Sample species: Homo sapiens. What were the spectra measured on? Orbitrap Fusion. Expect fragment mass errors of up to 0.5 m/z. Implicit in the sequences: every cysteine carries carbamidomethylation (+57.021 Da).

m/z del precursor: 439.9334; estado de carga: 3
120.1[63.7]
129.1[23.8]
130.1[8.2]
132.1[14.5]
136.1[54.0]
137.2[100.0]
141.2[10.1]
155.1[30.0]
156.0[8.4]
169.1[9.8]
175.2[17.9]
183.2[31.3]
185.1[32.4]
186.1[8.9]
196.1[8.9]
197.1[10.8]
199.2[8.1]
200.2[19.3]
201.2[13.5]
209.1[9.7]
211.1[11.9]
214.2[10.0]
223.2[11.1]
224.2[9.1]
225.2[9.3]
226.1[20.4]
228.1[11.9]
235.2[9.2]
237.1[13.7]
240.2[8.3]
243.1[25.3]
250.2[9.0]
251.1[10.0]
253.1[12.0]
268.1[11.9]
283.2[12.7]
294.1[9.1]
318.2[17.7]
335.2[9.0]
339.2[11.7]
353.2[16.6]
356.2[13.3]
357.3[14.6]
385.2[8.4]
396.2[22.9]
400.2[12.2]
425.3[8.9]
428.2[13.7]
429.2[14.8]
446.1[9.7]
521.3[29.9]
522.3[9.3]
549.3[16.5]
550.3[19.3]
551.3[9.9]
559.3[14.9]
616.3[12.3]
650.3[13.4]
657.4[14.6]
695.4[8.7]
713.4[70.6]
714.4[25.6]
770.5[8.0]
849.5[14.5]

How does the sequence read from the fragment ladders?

The precursor ion at m/z 439.9334 carries charge 3+, so its neutral mass is 1316.778 Da.

y ions, from the C-terminus, starting at water plus a proton (19.018):
y? 155.1: +136.1 = an open gap
y? 318.2: +163.1 = Y
y? 446.1: +127.9 = K/Q
y? 559.3: +113.2 = L/I
y? 616.3: +57.0 = G
y? 713.4: +97.1 = P
y? 849.5: +136.1 = an open gap
From the last y ion to the whole peptide (MH+): 468.3 = an open gap

b ions: N-terminus first, starting mass one proton (1.007):
b2 228.1: +227.1 = tentatively A + R, or K/Q + V, or L/I + N, order unknown
b3 356.2: +128.1 = K/Q

Across the two ladders, b 356.2 to the complement of y 849.5: 113.1 = L/I

What the steps support is {227.1}(K/Q)L{136.1}PGL(K/Q)Y{136.1}; they leave the rest open. L = Leu or Ile.

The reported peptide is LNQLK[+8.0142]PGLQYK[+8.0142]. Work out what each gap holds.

Gap 227.1 -> LN (227.127)
Gap 136.1 -> K[+8.0142] (136.109)
Gap 136.1 -> K[+8.0142] (136.109)
Peptide mass: 1316.779 Da (calculated).

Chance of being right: 0.99
What each peak is: 136.1 imm(Y) | 137.2 y1-H2O | 155.1 y1 | 228.1 b2 | 318.2 y2 | 339.2 b3-NH3 | 356.2 b3 | 357.3 y6^2 | 425.3 y7^2 | 429.2 y3-NH3 | 446.1 y3 | 559.3 y4 | 616.3 y5 | 713.4 y6 | 714.4 y6+i | 849.5 y7